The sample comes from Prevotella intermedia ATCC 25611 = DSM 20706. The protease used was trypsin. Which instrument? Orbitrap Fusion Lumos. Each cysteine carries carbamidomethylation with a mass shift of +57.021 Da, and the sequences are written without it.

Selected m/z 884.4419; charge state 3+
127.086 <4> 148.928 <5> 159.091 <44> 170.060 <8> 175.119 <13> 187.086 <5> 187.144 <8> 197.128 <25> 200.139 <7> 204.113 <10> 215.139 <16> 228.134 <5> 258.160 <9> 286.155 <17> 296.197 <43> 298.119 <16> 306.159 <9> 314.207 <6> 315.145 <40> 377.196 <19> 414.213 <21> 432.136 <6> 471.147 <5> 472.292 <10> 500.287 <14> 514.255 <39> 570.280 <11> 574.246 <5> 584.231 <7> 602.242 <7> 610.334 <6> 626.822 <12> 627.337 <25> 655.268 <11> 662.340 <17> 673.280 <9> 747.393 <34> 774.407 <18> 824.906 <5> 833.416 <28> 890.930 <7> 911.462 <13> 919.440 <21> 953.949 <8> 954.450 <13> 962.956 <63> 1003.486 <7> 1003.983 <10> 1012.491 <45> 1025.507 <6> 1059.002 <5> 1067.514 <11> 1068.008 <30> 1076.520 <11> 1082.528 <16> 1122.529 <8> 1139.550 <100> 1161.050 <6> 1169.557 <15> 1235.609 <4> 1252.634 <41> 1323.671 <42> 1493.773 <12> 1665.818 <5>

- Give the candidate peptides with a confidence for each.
  LTVWQVSGDGDGLAIGGNHFIHAMR (confident, 99%)

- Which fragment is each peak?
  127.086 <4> [none] 148.928 <5> [none] 159.091 <44> [imm. W] 170.060 <8> [none] 175.119 <13> [y1] 187.086 <5> [none] 187.144 <8> [a2] 197.128 <25> [b2-H2O] 200.139 <7> [internal QV-CO] 204.113 <10> [none] 215.139 <16> [b2] 228.134 <5> [internal QV] 258.160 <9> [internal VW-CO] 286.155 <17> [internal VW] 296.197 <43> [b3-H2O] 298.119 <16> [none] 306.159 <9> [y2] 314.207 <6> [b3] 315.145 <40> [internal WQ] 377.196 <19> [y3] 414.213 <21> [internal VWQ] 432.136 <6> [none] 471.147 <5> [none] 472.292 <10> [a4] 500.287 <14> [b4] 514.255 <39> [y4] 570.280 <11> [y10++] 574.246 <5> [none] 584.231 <7> [none] 602.242 <7> [none] 610.334 <6> [b5-H2O] 626.822 <12> [y11++] 627.337 <25> [y5] 655.268 <11> [none] 662.340 <17> [y12++] 673.280 <9> [none] 747.393 <34> [y14++] 774.407 <18> [y6] 824.906 <5> [y16-NH3++] 833.416 <28> [y16++] 890.930 <7> [y17++] 911.462 <13> [y7] 919.440 <21> [y18++] 953.949 <8> [y19-H2O++] 954.450 <13> [y19-NH3++] 962.956 <63> [y19++] 1003.486 <7> [y20-H2O++] 1003.983 <10> [b20-H2O++] 1012.491 <45> [y20++] 1025.507 <6> [y8] 1059.002 <5> [none] 1067.514 <11> [y21-H2O++] 1068.008 <30> [y21-NH3++] 1076.520 <11> [y21++] 1082.528 <16> [y9] 1122.529 <8> [y10-NH3] 1139.550 <100> [y10] 1161.050 <6> [y22-NH3++] 1169.557 <15> [y22++] 1235.609 <4> [y11-NH3] 1252.634 <41> [y11] 1323.671 <42> [y12] 1493.773 <12> [y14] 1665.818 <5> [y16]

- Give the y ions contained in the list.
  y1, y2, y3, y4, y5, y6, y7, y8, y9, y10, y11, y12, y14, y16, y17, y18, y19, y20, y21 and y22.

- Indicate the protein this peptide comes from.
  2-oxoacid:ferredoxin oxidoreductase subunit beta (CTI16_08245, A0A1P8JJ10), residues 85 to 109 (other genes whose proteins hold it: 8).